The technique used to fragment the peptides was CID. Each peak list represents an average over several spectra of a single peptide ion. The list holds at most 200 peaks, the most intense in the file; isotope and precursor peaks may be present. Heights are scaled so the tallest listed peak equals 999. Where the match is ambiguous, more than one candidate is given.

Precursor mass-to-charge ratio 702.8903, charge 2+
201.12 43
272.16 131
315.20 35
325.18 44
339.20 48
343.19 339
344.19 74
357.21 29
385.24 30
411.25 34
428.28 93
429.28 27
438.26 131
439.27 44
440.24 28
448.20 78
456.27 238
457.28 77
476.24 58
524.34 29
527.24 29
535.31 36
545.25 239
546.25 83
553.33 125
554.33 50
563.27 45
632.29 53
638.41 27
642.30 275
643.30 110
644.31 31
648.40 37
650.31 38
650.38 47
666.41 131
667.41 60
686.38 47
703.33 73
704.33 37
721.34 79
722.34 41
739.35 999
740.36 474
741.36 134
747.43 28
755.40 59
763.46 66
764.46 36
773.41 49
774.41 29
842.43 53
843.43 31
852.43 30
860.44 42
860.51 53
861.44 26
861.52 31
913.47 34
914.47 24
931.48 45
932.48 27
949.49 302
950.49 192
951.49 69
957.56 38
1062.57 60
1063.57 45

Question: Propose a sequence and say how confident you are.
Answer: TVAAIPLPPPPSSSA, 99%

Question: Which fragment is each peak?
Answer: b2 = 201.12, b3 = 272.16, a4 = 315.20, b4-H2O = 325.18, b4 = 343.19, b4 iso1 = 344.19, a5 = 428.28, a5 iso1 = 429.28, b5-H2O = 438.26, b5-H2O iso1 = 439.27, y5 = 448.20, b5 = 456.27, b5 iso1 = 457.28, internal-PPPPS = 476.24, y6-H2O = 527.24, b6-H2O = 535.31, y6 = 545.25, y6 iso1 = 546.25, b6 = 553.33, b6 iso1 = 554.33, internal-PPPPSS = 563.27, a7 = 638.41, y7 = 642.30, y7 iso1 = 643.30, y7 iso2 = 644.31, b7-H2O = 648.40, b7 = 666.41, b7 iso1 = 667.41, y8-H2O = 721.34, y8-H2O iso1 = 722.34, y8 = 739.35, y8 iso1 = 740.36, y8 iso2 = 741.36, b8 = 763.46, b8 iso1 = 764.46, y9 = 852.43, b9 = 860.51, b9 iso1 = 861.52, y10-H2O = 931.48, y10-H2O iso1 = 932.48, y10 = 949.49, y10 iso1 = 950.49, y10 iso2 = 951.49, b10 = 957.56, y11 = 1062.57, y11 iso1 = 1063.57

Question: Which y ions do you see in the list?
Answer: y5, y6, y7, y8, y9, y10 and y11.

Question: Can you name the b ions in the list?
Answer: b2, b3, b4, b5, b6, b7, b8, b9 and b10.

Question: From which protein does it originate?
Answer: Glutathione S-transferase 3 (GST3, P04907), residues 208 to 222.